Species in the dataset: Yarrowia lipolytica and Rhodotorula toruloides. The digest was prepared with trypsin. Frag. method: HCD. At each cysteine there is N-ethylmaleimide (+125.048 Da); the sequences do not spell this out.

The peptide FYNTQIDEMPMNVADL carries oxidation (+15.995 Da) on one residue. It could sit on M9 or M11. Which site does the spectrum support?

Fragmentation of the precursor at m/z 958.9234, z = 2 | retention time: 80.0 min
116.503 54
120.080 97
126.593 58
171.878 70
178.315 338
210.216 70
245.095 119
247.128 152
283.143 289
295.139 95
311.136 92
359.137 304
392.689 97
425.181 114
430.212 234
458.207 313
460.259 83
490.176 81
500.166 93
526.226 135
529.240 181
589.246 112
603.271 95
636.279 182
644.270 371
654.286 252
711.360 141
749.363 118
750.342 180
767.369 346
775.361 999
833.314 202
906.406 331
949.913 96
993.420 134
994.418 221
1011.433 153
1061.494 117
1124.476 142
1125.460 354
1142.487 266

Agreement with y7+ at 775.361 and b9+ at 1142.487 is found for M11 but not for M9. The modification is located at M11, i.e. FYNTQIDEMPM(+15.99)NVADL.

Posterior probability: 95%
Peak annotations: 120.080 immonium F, 245.095 int(PM(+15.99)), 247.128 y2+, 283.143 a2+, 311.136 b2+, 359.137 int(PM(+15.99)N), 425.181 b3+, 458.207 int(PM(+15.99)NV), 490.176 int(MPM(+15.99)N), 526.226 b4+, 529.240 int(PM(+15.99)NVA), 636.279 b5-H2O+, 644.270 int(PM(+15.99)NVAD), 654.286 b5+, 711.360 y7-CH4SO+, 749.363 b6-H2O+, 750.342 b6-NH3+, 767.369 b6+, 775.361 y7+, 906.406 y8+, 949.913 precursor-H2O++, 993.420 b8-H2O+, 994.418 b8-NH3+, 1011.433 b8+, 1124.476 b9-H2O+, 1125.460 b9-NH3+, 1142.487 b9+